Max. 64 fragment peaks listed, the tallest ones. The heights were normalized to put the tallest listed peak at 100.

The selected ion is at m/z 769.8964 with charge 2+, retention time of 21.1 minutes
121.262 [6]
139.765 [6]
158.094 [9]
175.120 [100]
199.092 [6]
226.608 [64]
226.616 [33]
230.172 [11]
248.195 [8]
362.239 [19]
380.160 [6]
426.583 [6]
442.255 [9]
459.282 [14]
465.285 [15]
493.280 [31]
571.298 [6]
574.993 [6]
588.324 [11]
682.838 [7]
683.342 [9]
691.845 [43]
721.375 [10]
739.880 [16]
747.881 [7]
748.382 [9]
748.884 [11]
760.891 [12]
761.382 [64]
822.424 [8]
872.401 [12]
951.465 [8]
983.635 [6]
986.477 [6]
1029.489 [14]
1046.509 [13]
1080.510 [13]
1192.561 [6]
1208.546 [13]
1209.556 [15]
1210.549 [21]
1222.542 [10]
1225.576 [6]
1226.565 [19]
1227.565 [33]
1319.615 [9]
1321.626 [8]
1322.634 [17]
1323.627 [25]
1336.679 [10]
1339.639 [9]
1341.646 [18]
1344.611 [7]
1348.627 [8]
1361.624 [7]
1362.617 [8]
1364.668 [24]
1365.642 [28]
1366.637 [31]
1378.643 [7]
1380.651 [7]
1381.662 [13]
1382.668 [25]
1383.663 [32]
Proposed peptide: [TMTpro]-GMPMTEEQRR
Chance of being right: 99%
Modified residues: a TMTpro tag on the N-terminus
Elemental formula: C56[13C]7H108N18[15N]2O20S2
Precursor mass error: +7.6 ppm
Explained intensity: 39%
Protein match: Neurobeachin (Nbea, Q9EPN1)
Organism: Mus musculus
Measured neutral mass: 1537.778 Da
Annotated peaks:
- y1+, 175.120
- precursor-NH3++, 761.382
- b2+, 493.280
- b9+, 1364.668
- b1+, 362.239
- a2+, 465.285
- y8-NH3+, 1029.489
- y3+, 459.282
- y8+, 1046.509
- b7+, 1080.510
- precursor-H2O++, 760.891
- y4+, 588.324
- a9+, 1336.679
- b4+, 721.375
- b9++ iso1, 683.342
- y1-NH3+, 158.094
- y3-NH3+, 442.255
- b6+, 951.465
- b5+, 822.424
- b9++, 682.838
- y4-NH3+, 571.298

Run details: The sample was taken from Mus musculus. Neocortex tissue fractions run on short gels, in-gel trypsin digestion, TMT 18-plex labelling, pooling, basic pH reverse phase fractionation, nano C18 LC-MS/MS (90 min gradient) in data-dependent HCD mode on an Orbitrap. For digestion, trypsin was used. Note that the data were acquired on Orbitrap Exploris 480 with HCD fragmentation.